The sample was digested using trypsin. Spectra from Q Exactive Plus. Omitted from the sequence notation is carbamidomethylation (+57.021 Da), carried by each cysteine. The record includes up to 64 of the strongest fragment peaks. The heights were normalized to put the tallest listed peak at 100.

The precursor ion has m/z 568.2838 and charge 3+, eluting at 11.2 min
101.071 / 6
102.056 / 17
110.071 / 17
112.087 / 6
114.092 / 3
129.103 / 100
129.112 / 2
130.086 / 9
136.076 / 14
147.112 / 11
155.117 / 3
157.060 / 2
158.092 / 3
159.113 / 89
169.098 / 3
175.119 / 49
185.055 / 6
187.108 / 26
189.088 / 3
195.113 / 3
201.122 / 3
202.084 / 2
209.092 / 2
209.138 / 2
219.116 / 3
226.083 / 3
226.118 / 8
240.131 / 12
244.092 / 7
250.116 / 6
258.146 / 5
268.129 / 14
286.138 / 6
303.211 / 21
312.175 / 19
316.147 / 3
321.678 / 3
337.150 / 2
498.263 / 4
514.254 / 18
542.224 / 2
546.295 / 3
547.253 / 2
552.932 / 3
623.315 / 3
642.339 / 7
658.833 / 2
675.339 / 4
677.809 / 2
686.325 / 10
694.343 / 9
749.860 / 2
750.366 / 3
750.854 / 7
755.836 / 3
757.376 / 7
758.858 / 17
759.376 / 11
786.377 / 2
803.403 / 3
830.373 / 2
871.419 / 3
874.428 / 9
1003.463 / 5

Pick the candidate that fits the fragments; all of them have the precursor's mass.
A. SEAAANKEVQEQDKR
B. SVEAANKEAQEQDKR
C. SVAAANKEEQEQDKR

B, SVEAANKEAQEQDKR.

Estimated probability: 99%
Marked peaks: 101.071 = Imm-Q, 102.056 = Imm-E, 112.087 = Imm-R-NH3, 129.112 = Imm-R, 158.092 = y1-NH3, 159.113 = a2, 169.098 = b2-H2O, 175.119 = y1, 187.108 = b2, 244.092 = int(QD), 303.211 = y2, 316.147 = b3, 546.295 = y4, 623.315 = y10²⁺, 658.833 = y11²⁺, 675.339 = y5, 694.343 = y12²⁺, 749.860 = y13-H2O²⁺, 750.366 = y13-NH3²⁺, 758.858 = y13²⁺, 786.377 = y6-NH3, 803.403 = y6, 874.428 = y7, 1003.463 = y8